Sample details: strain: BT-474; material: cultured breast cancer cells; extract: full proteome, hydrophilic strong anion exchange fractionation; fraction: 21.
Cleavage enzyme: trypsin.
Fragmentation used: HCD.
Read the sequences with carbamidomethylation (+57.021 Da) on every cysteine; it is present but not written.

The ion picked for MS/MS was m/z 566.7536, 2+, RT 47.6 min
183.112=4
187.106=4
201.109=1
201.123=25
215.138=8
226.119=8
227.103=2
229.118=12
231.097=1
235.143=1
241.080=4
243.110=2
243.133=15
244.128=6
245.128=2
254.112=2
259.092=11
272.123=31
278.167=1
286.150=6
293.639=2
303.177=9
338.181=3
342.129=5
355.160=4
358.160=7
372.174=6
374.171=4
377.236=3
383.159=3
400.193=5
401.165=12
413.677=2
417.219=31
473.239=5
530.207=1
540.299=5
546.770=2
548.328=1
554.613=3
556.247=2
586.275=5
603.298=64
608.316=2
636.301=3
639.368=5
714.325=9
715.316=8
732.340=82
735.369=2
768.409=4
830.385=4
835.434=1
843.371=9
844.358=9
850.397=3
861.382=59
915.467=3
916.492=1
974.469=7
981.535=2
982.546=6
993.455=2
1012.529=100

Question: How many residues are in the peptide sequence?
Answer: 8 residues.

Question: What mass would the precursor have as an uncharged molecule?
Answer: 1131.493 Da, which is the difference m/z − 1.00728 multiplied by 2.

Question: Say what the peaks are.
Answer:
ion	m/z
internal LE-CO	215.138
internal EE-CO	231.097
internal EE-H2O	241.080
internal NQ	243.110
internal LE	243.133
a2	244.128
b2-H2O	254.112
internal EE	259.092
b2	272.123
y2-NH3	286.150
y4-NH3++	293.639
y2	303.177
y5-NH3++	358.160
internal LEE	372.174
b3-H2O	383.159
y3-NH3	400.193
b3	401.165
y3	417.219
b4	530.207
y4-NH3	586.275
y4	603.298
y5-H2O	714.325
y5-NH3	715.316
y5	732.340
y6-H2O	843.371
y6-NH3	844.358
y6	861.382
y7	974.469

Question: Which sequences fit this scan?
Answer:
- [+43.0058]-DLEEWNQR	very strong

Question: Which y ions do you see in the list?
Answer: y2, y3, y4, y5, y6 and y7.